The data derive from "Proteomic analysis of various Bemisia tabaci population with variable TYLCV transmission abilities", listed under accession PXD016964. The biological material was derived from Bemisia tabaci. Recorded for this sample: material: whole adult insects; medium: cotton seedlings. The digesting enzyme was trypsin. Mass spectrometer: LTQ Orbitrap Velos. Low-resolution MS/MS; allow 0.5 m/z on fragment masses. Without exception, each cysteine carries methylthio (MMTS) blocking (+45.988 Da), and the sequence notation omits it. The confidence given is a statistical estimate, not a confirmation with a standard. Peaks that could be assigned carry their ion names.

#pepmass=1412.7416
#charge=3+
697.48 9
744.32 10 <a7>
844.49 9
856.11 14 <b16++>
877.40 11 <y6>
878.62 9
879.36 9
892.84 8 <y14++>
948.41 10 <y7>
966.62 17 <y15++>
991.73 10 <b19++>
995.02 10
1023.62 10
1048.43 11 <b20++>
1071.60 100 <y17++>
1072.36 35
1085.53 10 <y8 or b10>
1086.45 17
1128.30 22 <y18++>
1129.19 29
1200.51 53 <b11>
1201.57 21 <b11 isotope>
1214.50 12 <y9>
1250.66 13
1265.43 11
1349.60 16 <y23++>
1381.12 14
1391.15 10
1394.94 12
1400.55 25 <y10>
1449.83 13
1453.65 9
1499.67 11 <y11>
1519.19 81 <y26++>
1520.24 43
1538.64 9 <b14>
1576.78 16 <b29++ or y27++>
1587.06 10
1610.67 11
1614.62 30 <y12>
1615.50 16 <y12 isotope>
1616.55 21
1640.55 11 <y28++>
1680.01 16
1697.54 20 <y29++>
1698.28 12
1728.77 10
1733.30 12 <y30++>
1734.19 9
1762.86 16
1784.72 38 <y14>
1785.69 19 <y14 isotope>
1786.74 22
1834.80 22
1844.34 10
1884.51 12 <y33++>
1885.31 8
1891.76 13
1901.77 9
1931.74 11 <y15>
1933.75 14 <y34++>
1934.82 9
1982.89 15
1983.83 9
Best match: KLQVTTTANQDPLQATTGLIPLFGIDVWEHAYYLQYK
ID confidence: 99%
Mods: none
Precursor mass error: +2.0 ppm
Share of listed intensity explained: 57%
Cleavages seen: 18 of 36
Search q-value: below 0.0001